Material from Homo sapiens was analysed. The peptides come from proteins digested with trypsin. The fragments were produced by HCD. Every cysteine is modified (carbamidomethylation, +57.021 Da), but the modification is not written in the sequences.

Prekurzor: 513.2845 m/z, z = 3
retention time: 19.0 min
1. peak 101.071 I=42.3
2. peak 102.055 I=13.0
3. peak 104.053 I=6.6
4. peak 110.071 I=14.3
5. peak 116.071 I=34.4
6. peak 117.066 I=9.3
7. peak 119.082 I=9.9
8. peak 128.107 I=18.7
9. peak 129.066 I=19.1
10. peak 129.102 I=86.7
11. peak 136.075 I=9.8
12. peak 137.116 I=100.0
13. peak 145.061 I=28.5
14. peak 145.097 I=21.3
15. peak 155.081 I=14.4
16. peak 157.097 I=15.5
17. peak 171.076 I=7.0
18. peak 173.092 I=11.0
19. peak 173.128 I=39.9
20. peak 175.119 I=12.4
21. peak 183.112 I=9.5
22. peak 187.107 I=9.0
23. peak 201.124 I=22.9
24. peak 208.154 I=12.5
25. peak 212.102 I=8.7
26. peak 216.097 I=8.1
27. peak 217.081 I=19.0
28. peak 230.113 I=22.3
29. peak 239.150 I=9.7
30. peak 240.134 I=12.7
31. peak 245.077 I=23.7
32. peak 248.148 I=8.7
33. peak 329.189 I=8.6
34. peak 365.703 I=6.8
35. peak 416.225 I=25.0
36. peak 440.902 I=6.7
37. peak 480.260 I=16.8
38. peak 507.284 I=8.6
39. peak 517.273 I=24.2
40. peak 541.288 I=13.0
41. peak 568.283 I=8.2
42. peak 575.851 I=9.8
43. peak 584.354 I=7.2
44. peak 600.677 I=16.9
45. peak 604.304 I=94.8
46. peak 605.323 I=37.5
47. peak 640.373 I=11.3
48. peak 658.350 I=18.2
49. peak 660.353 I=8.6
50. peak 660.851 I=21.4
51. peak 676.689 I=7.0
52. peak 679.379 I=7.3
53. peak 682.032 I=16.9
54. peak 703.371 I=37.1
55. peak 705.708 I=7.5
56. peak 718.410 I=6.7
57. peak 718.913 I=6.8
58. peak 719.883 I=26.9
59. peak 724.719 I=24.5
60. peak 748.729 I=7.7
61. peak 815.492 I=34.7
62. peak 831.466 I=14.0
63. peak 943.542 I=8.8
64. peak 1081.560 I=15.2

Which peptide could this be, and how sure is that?
VTQKSYKVSTSGPR, probability 0.99

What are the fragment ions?
* 604.304 = y6
* 101.071 = imm(Q)
* 173.128 = a2
* 605.323 = b11 2+
* 703.371 = y7
* 719.883 = y13 2+
* 416.225 = y4
* 517.273 = y5
* 201.124 = b2
* 660.851 = y12-NH3 2+
* 480.260 = y13 3+
* 1081.560 = y10
* 831.466 = y8
* 541.288 = y10 2+
* 175.119 = y1
* 136.075 = imm(Y)
* 183.112 = b2-H2O
* 507.284 = p-H2O 3+
* 329.189 = y3
* 660.353 = y12-H2O 2+